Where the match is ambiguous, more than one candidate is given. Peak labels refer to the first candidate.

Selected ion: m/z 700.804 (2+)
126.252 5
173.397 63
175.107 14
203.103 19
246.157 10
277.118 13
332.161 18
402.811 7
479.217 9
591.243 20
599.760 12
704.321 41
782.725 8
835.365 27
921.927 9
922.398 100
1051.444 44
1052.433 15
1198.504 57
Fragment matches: 175.107 -> a2, 203.103 -> b2, 246.157 -> y2, 277.118 -> int. FE, 332.161 -> b3-H2O, 479.217 -> b4, 591.243 -> y5, 599.760 -> y10²⁺, 704.321 -> y6, 835.365 -> y7, 922.398 -> y8, 1051.444 -> y9, 1198.504 -> y10
What it could be:
1. TTFESMLDDDAR [99%]
Intensity explained: 78%
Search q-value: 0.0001
Source protein: 5,6-dimethylbenzimidazole synthase (bluB, A0A0D8FWG3)
Precursor neutral mass: 1399.593 Da
Stretches of unproven order: A11-R12

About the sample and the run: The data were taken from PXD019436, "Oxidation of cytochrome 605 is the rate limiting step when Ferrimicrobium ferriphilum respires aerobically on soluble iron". The sample material stems from Ferrimicrobium acidiphilum DSM 19497. Peptides were generated by digestion with trypsin. The fragmentation method was HCD, and the measurements were made on Orbitrap Fusion.